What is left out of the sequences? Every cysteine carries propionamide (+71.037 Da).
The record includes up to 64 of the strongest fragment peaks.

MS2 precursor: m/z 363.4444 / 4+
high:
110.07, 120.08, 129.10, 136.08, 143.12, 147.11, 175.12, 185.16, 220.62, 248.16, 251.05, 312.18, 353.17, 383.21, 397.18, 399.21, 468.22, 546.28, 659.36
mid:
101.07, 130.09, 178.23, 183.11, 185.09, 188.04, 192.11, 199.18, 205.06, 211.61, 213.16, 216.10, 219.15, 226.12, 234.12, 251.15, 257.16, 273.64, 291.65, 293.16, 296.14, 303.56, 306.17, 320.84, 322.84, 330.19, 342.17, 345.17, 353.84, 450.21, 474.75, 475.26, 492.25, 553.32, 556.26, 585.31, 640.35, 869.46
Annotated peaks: 175.12 = y1+; 312.18 = y2+; 399.21 = y3+; 546.28 = y4+; 273.64 = y4++; 659.36 = y5+; 330.19 = y5++; 296.14 = b3+; 397.18 = b4+; 468.22 = b5+; 869.46 = y7-NH3+; 450.21 = b5-H2O+; 101.07 = Q immonium; 110.07 = H immonium; 120.08 = F immonium
Sequences that fit:
#1 ASHTAPQVLFSHR [confident]
Modifications: none
Mass error: +0.5 ppm
Explained intensity: 40%
Bond coverage: 8 of 12
Measured neutral mass: 1449.748 Da

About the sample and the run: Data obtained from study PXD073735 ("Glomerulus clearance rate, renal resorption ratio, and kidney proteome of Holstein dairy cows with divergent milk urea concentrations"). Source organism: Bos taurus. The sample: strain: German Holstein; material: kidney cortex and medulla; medium: total mixed ration, 15% crude protein. Peptides were produced with trypsin as the protease. The mass spectrometer used for acquisition was Q Exactive HF.